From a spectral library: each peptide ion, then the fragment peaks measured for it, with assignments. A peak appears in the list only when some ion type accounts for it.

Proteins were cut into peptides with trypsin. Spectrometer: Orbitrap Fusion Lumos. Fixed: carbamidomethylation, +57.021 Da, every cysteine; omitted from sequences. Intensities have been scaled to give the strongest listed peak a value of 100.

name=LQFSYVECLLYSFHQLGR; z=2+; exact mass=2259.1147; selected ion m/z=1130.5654
m/z	相対強度	帰属
120.081	16	F immonium
136.075	31	Y immonium
225.123	27	b2-NH3
232.139	17	y2
242.149	87	b2
610.341	34	y5
757.417	22	y6
844.442	84	y7
1007.507	97	y8
1120.589	89	y9
1233.673	53	y10
1393.685	32	y11
1522.740	100	y12
Assignment confidence: almost certain, 99%

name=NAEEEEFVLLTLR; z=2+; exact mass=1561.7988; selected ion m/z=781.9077
m/z	相対強度	帰属
102.055	23	E immonium
158.092	48	a2
169.060	17	b2-NH3
175.118	30	y1
186.087	56	b2
241.082	26	internal EE-H2O
259.092	17	internal EE
315.130	36	b3
389.251	24	y3
502.334	23	y4
615.415	69	y5
714.491	21	y6
861.549	96	y7
990.602	74	y8
1119.640	100	y9
1248.680	88	y10
1377.721	20	y11
Assignment confidence: almost certain, 99%

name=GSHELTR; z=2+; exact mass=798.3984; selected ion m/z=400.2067
m/z	相対強度	帰属
110.071	100	H immonium
112.086	3	R-NH3 immonium
145.060	5	b2
158.091	8	y1-NH3
175.119	41	y1
259.139	15	y2-NH3
264.108	16	b3-H2O
276.167	16	y2
282.119	16	b3
389.249	38	y3
393.150	4	b4-H2O
411.159	5	b4
500.280	16	y4-H2O
799.404	18	precursor
Assignment confidence: highly likely, 90%

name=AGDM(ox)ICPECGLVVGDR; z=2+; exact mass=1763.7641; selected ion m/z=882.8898
m/z	相対強度	帰属
112.087	1	R-NH3 immonium
175.119	12	y1
233.131	3	internal M(ox)I-CO
244.092	15	b3
261.126	2	internal M(ox)I
263.070	6	internal DM(ox)
274.120	2	internal IC
320.091	8	internal GDM(ox)
327.129	2	b4-CH4SO
330.139	1	y3-NH3
347.165	13	y3
387.130	3	internal CPE
391.128	22	b4
430.214	2	internal CGLV
440.212	6	b5-CH4SO
446.235	9	y4
476.218	15	a5
486.200	1	b5-H2O
504.210	5	b5
545.308	7	y5
551.265	2	y10^2
600.242	8	b6-CH4SO
622.277	1	y11-H2O^2
631.279	2	y11^2
636.246	3	a6
658.384	2	y6
664.248	2	b6
715.406	5	y7
850.892	2	precursor-CH4SO^2
875.437	15	y8
986.477	2	y9-H2O
1004.482	3	y9
1083.534	2	y10-H2O
1101.534	100	y10
1243.551	6	y11-H2O
1261.563	51	y11
1374.648	11	y12
Assignment confidence: almost certain, 99%